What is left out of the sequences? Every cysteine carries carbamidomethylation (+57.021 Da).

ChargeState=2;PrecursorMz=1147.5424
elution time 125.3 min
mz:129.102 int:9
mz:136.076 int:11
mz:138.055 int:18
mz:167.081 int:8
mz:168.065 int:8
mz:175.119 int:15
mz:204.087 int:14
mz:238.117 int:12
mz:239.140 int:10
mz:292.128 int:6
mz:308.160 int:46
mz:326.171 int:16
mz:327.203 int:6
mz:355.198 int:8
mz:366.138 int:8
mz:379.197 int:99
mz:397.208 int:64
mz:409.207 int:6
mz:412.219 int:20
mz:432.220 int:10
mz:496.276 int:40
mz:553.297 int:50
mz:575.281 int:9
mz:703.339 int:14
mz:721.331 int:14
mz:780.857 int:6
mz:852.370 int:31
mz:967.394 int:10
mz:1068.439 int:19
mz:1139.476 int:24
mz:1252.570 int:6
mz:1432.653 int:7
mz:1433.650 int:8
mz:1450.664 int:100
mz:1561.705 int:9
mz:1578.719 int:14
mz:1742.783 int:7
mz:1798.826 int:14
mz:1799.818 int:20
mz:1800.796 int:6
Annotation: 175.12 y1 +R | 432.22 y3 +QE | 721.33 y6 +GTM | 852.37 y7 +M | 967.39 y8 +D | 1068.44 y9 +T | 1139.48 y10 +A | 1252.57 y11 +L | 1450.66 y13 +PT | 1578.72 y14 +Q | 1798.83 y16 +GY | 239.14 b2 +(fo)-IP | 326.17 b3 +S | 397.21 b4 +A | 496.28 b5 +V | 553.30 b6 +G | 1432.65 y13-H2O | 1433.65 y13-NH3 | 1561.71 y14-NH3 | 780.86 y14-H2O++ | 308.16 b3-H2O | 379.20 b4-H2O | 292.13 internal YQ | 355.20 internal PSAV | 412.22 internal PSAVG | 575.28 internal PSAVGY | 136.08 imm(Y) | 1799.82 y16 13C
Best candidate: (fo)-IPSAVGYQPTLATDMGTMQER
Match probability: 90%
Alternatives: none
Modifications: formylation on the N-terminus | Formula: C97H156N26O34S2 | Calculated mass: 2293.0719 Da | Error: -0.7 ppm | Source protein: ATP synthase F(1) complex catalytic subunit beta, mitochondrial (Atp5f1b, P56480) | Residues: 325-345 | Species: Mus musculus

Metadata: organism=Mus musculus. Recorded for this sample: genotype: wild type; material: skeletal muscle; extract: integral membrane fraction (carbonate-extracted); time: adult. The proteins underwent trypsin digestion.